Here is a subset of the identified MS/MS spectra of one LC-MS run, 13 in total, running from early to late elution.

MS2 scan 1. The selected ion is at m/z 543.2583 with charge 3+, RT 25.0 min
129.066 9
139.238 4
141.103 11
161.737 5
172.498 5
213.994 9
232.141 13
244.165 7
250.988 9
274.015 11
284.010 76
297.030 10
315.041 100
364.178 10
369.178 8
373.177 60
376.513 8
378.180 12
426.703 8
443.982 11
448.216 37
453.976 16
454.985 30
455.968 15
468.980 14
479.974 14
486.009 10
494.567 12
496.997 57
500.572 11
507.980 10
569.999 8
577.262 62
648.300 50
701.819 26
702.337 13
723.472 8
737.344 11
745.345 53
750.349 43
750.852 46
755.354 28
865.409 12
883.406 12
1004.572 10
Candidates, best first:
  GAPMREPGSPAESEGR (prob. 90%)
PTMs: none; Stretches of unproven order: G1-A2, M4-S9, S13-E14, G15-R16
What each peak is: 129.066 b2, 232.141 y2, 364.178 y7-H2O^2, 373.177 y7^2, 448.216 y4, 500.572 y14^3, 577.262 y5, 648.300 y6, 701.819 y13^2, 745.345 y7, 750.349 y14^2, 750.852 y14^2 iso1, 865.409 b9-H2O, 883.406 b9

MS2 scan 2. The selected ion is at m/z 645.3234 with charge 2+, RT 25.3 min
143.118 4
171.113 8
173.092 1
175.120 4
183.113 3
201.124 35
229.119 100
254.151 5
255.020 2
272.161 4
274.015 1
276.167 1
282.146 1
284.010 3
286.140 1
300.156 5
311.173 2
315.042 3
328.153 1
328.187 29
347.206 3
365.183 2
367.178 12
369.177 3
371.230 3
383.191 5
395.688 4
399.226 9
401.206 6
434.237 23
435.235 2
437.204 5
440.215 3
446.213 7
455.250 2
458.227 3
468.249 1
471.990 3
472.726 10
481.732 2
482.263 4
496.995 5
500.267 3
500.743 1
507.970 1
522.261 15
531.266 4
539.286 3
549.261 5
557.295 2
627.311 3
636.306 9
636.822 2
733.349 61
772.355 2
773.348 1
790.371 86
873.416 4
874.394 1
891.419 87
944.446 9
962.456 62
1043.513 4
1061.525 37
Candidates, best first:
  VEVATGPSDSATR (prob. 99%)
PTMs: none; Stretches of unproven order: V1-E2, P7-S8
What each peak is: 143.118 internal VA-CO, 171.113 internal VA, 173.092 internal AT, 175.120 y1, 201.124 a2, 229.119 b2, 254.151 internal VAT-H2O, 272.161 internal VAT, 276.167 y2, 282.146 internal EVA-H2O, 300.156 internal EVA, 328.187 b3, 347.206 y3, 367.178 y7^2, 371.230 a4, 395.688 y8^2, 399.226 b4, 401.206 internal EVAT, 434.237 y4, 437.204 y9-H2O^2, 446.213 y9^2, 472.726 y10-H2O^2, 481.732 y10^2, 482.263 b5-H2O, 500.267 b5, 522.261 y11-H2O^2, 531.266 y11^2, 539.286 b6-H2O, 549.261 y5, 557.295 b6, 733.349 y7, 772.355 y8-H2O, 773.348 y8-NH3, 790.371 y8, 873.416 y9-H2O, 874.394 y9-NH3, 891.419 y9, 944.446 y10-H2O, 962.456 y10, 1043.513 y11-H2O, 1061.525 y11

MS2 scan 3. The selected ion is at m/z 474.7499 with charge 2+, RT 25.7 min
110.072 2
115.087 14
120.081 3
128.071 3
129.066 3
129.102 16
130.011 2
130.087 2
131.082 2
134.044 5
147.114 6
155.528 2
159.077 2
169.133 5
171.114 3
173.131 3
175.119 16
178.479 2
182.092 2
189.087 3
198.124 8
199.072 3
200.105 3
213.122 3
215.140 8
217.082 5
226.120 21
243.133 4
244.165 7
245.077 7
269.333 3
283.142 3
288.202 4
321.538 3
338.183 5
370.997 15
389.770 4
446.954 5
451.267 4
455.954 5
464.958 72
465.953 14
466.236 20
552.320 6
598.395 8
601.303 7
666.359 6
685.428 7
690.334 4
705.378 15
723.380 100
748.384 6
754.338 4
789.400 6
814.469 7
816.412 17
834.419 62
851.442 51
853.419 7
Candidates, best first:
  PQGNTIYR (prob. 99%)
PTMs: none; Stretches of unproven order: none
What each peak is: 175.119 y1, 198.124 a2, 215.140 internal TI, 226.120 b2, 283.142 b3, 338.183 y2, 451.267 y3, 466.236 p-NH3^2, 552.320 y4, 666.359 y5, 705.378 y6-H2O, 723.380 y6, 834.419 y7-NH3, 851.442 y7

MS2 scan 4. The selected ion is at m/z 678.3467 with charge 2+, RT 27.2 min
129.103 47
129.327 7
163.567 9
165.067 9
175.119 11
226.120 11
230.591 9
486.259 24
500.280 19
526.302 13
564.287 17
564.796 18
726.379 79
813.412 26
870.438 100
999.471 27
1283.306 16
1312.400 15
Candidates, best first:
  LDKEGSPEPLDR (prob. 99%)
PTMs: none; Stretches of unproven order: L1-D2, P7-E8, P9-D11
What each peak is: 175.119 y1, 486.259 b4, 500.280 y4, 564.287 y10^2, 726.379 y6, 813.412 y7, 870.438 y8, 999.471 y9

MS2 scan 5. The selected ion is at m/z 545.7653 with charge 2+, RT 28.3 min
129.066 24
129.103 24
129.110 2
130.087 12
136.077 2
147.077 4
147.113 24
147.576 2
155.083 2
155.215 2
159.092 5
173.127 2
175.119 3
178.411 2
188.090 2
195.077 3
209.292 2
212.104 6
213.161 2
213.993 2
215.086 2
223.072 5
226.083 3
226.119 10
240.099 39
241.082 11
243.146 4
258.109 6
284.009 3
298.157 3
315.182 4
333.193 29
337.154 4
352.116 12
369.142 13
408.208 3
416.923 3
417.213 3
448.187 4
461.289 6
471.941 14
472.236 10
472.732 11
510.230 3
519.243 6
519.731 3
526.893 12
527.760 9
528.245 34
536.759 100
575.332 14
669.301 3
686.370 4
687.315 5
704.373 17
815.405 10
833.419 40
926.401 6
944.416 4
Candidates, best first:
  EQEENKWK (prob. 99%)
PTMs: none; Stretches of unproven order: E1-Q2
What each peak is: 129.103 y1-H2O, 130.087 y1-NH3, 147.113 y1, 159.092 immonium W, 240.099 b2-H2O, 241.082 b2-NH3, 243.146 internal NK, 258.109 b2, 315.182 y2-H2O, 333.193 y2, 369.142 b3-H2O, 408.208 y6-H2O^2, 417.213 y6^2, 461.289 y3, 472.236 y7-H2O^2, 472.732 y7-NH3^2, 536.759 p-H2O^2, 575.332 y4, 686.370 y5-H2O, 704.373 y5, 815.405 y6-H2O, 833.419 y6, 926.401 b7-H2O, 944.416 b7

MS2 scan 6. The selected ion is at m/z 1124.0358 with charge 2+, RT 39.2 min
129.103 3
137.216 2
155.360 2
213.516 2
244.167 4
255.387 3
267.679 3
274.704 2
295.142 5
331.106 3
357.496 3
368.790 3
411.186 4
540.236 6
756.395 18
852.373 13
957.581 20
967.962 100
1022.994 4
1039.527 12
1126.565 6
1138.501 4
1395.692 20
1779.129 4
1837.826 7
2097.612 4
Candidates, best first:
  SPQPPSEEPATSPWPAEQSPK (prob. 90%)
PTMs: none; Stretches of unproven order: S1-Q3, P5-E8, P9-T11, P13-W14, P15-S19, P20-K21
What each peak is: 129.103 y1-H2O, 244.167 y2, 295.142 b3-H2O, 411.186 internal PPSE, 756.395 y7, 852.373 b8, 967.962 y18^2, 1022.994 y19-H2O^2, 1039.527 y9, 1126.565 y10, 1395.692 y13, 1837.826 y17

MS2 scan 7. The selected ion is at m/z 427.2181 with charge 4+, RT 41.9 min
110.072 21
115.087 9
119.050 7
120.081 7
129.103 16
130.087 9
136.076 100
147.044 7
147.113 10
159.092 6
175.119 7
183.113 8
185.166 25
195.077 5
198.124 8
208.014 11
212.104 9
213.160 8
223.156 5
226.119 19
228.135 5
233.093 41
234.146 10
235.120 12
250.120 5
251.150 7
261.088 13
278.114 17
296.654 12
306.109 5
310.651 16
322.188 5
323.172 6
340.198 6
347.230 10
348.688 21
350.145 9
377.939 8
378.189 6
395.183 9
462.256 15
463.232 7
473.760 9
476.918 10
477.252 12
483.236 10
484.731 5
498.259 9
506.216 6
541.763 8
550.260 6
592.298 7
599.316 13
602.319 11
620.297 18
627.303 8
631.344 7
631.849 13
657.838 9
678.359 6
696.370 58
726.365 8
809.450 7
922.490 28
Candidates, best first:
  YNPQWAHLPHDLSK (prob. 99%)
PTMs: none; Stretches of unproven order: Y1-N2, P3-Q4, W5-A6
What each peak is: 110.072 immonium H, 129.103 y1-H2O, 130.087 y1-NH3, 136.076 immonium Y, 147.113 y1, 159.092 immonium W, 198.124 internal PQ-CO, 212.104 internal NP, 223.156 internal HL-CO, 226.119 internal PQ, 234.146 y2, 235.120 internal PH, 250.120 a2, 251.150 internal HL, 261.088 b2-NH3, 278.114 b2, 322.188 internal AHL, 347.230 y3, 348.688 y6^2, 350.145 internal PHD, 395.183 internal WAH, 462.256 y4, 463.232 internal LPHD, 473.760 y8^2, 476.918 y12^3, 477.252 y12^3 iso1, 483.236 internal PQWA, 550.260 internal PHDLS, 599.316 y5, 602.319 y10^2, 620.297 internal PQWAH, 657.838 y11-NH3^2, 678.359 y6-H2O, 696.370 y6, 809.450 y7

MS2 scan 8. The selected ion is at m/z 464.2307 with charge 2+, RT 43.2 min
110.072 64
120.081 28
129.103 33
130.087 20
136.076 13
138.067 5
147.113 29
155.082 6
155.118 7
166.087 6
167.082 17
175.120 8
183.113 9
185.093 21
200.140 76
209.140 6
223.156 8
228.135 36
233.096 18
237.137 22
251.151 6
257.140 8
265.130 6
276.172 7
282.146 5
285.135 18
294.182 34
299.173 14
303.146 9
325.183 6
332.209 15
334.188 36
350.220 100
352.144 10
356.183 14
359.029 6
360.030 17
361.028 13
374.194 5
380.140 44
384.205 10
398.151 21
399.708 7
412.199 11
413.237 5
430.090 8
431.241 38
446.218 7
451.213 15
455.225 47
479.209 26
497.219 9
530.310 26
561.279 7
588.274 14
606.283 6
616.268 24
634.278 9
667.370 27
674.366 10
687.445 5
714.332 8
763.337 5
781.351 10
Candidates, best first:
  EMHVHFK (prob. 99%)
PTMs: none; Stretches of unproven order: none
What each peak is: 110.072 immonium H, 120.081 immonium F, 129.103 y1-H2O, 130.087 y1-NH3, 147.113 y1, 209.140 internal HV-CO, 233.096 a2, 237.137 internal HV, 257.140 internal HF-CO, 276.172 y2-H2O, 285.135 internal HF, 294.182 y2, 334.188 y5^2, 374.194 internal HVH, 380.140 b3-H2O, 384.205 internal VHF, 398.151 b3, 399.708 y6^2, 431.241 y3, 455.225 p-H2O^2, 479.209 b4-H2O, 497.219 b4, 530.310 y4, 606.283 a5, 616.268 b5-H2O, 634.278 b5, 667.370 y5, 763.337 b6-H2O, 781.351 b6

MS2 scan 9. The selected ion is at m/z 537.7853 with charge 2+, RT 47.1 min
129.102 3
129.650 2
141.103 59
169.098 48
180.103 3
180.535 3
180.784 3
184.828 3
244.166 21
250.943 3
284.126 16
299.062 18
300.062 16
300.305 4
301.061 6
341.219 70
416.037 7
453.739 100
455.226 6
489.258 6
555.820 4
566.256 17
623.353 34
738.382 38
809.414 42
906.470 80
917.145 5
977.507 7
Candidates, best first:
  PAPADGPQPPK (prob. 99%)
PTMs: none; Stretches of unproven order: G6-Q8, P10-K11
What each peak is: 129.102 y1-H2O, 141.103 a2, 169.098 b2, 244.166 y2, 284.126 internal PAD, 341.219 y3, 453.739 y9^2, 489.258 y10^2, 566.256 internal PADGPQ, 623.353 y6, 738.382 y7, 809.414 y8, 906.470 y9, 977.507 y10

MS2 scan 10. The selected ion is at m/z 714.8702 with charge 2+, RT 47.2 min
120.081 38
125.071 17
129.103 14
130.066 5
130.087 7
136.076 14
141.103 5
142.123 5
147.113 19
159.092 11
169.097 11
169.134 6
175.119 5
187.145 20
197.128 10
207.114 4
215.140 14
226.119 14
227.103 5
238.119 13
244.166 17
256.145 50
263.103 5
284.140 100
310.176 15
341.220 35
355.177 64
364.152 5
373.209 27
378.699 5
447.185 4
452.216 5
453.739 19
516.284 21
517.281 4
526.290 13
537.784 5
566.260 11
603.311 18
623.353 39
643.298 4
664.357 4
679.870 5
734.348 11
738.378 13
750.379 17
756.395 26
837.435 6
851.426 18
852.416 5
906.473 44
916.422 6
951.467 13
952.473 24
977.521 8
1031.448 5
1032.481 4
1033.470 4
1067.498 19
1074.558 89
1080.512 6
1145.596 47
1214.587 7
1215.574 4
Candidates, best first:
  PWAPAPADGPQPPK (prob. 99%)
PTMs: none; Stretches of unproven order: P1-W2, P4-A5, P6-A7, G9-Q11
What each peak is: 129.103 y1-H2O, 130.087 y1-NH3, 141.103 internal AP-CO, 147.113 y1, 159.092 immonium W, 169.097 internal AP, 226.119 internal PQ, 244.166 y2, 256.145 a2, 284.140 b2, 341.220 y3, 355.177 b3, 452.216 internal PAPAD, 453.739 y9^2, 537.784 y11^2, 566.260 internal PADGPQ, 623.353 y6, 738.378 y7, 906.473 y9, 1074.558 y11, 1145.596 y12

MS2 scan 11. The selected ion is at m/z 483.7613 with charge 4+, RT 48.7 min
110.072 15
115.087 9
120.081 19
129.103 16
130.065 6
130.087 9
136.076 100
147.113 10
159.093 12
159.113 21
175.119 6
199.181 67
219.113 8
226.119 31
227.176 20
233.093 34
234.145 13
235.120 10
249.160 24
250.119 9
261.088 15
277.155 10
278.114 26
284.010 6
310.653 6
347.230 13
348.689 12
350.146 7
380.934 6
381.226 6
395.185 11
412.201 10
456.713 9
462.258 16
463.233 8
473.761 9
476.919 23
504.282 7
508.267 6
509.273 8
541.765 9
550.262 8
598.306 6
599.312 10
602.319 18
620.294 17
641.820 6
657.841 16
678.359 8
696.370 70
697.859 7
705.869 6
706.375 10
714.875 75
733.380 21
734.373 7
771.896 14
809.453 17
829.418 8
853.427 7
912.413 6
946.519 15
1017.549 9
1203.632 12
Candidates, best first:
  ILYNPQWAHLPHDLSK (prob. 99%)
PTMs: none; Stretches of unproven order: P5-Q6
What each peak is: 110.072 immonium H, 129.103 y1-H2O, 130.087 y1-NH3, 136.076 immonium Y, 147.113 y1, 159.093 immonium W, 199.181 a2, 226.119 internal PQ, 227.176 b2, 234.145 y2, 235.120 internal PH, 249.160 internal LY-CO, 250.119 internal YN-CO, 277.155 internal LY, 278.114 internal YN, 347.230 y3, 348.689 y6^2, 350.146 internal PHD, 395.185 internal WAH, 412.201 internal PQW, 462.258 y4, 463.233 internal LPHD, 473.761 y8^2, 476.919 y12^3, 504.282 b4, 508.267 internal WAHL, 550.262 internal PHDLS, 599.312 y5, 602.319 y10^2, 620.294 internal PQWAH, 657.841 y11-NH3^2, 678.359 y6-H2O, 696.370 y6, 705.869 y12-H2O^2, 706.375 y12-H2O^2 iso1, 714.875 y12^2, 733.380 internal PQWAHL, 771.896 y13^2, 809.453 y7, 853.427 y14^2, 946.519 y8, 1017.549 y9, 1203.632 y10

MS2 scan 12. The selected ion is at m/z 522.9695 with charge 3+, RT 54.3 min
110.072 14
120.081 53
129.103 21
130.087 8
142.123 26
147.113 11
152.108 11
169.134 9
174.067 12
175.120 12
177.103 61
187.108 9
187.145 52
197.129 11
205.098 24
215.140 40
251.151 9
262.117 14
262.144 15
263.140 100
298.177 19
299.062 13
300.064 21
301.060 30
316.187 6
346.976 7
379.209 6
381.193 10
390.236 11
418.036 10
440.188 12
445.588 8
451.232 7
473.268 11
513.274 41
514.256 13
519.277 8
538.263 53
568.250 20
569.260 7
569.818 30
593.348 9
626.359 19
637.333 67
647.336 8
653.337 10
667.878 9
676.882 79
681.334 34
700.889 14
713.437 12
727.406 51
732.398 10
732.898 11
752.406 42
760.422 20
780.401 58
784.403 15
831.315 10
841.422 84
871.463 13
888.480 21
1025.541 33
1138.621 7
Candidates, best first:
  LTTLIHQLQEKDK (prob. 99%)
PTMs: none; Stretches of unproven order: none
What each peak is: 110.072 immonium H, 129.103 y1-H2O, 130.087 y1-NH3, 147.113 y1, 187.108 y3-NH3^2, 187.145 a2, 197.129 b2-H2O, 215.140 b2, 262.144 y2, 298.177 b3-H2O, 316.187 b3, 379.209 internal IHQ, 390.236 y3, 513.274 y8^2, 519.277 y4, 569.818 y9^2, 626.359 y10^2, 647.336 y5, 667.878 y11-H2O^2, 676.882 y11^2, 727.406 y12^2, 760.422 y6, 871.463 y7-NH3, 888.480 y7, 1025.541 y8, 1138.621 y9

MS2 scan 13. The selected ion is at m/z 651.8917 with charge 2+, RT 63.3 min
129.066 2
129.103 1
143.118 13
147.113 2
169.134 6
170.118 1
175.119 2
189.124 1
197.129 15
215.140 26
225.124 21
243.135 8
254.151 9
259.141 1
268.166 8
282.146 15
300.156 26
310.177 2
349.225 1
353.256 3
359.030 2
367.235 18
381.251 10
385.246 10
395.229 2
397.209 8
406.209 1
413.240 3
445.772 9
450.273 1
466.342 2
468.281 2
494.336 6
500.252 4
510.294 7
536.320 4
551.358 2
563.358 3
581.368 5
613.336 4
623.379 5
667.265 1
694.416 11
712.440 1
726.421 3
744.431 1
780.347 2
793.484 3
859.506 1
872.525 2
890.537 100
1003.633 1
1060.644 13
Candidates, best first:
  EIGIPVALLSYK (prob. 99%)
PTMs: none; Stretches of unproven order: E1-I2
What each peak is: 129.103 y1-H2O, 147.113 y1, 169.134 internal PV-CO, 197.129 internal PV, 215.140 a2, 225.124 b2-H2O, 243.135 b2, 268.166 internal GIP, 282.146 b3-H2O, 300.156 b3, 310.177 y2, 367.235 internal GIPV, 381.251 internal IGIP, 385.246 a4, 395.229 b4-H2O, 397.209 y3, 413.240 b4, 445.772 y8^2, 494.336 internal PVALL, 510.294 b5, 581.368 internal PVALLS, 623.379 y5, 694.416 y6, 793.484 b8, 872.525 y8-H2O, 890.537 y8, 1060.644 y10

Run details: Source organism: Homo sapiens. Ion dissociation was performed by HCD.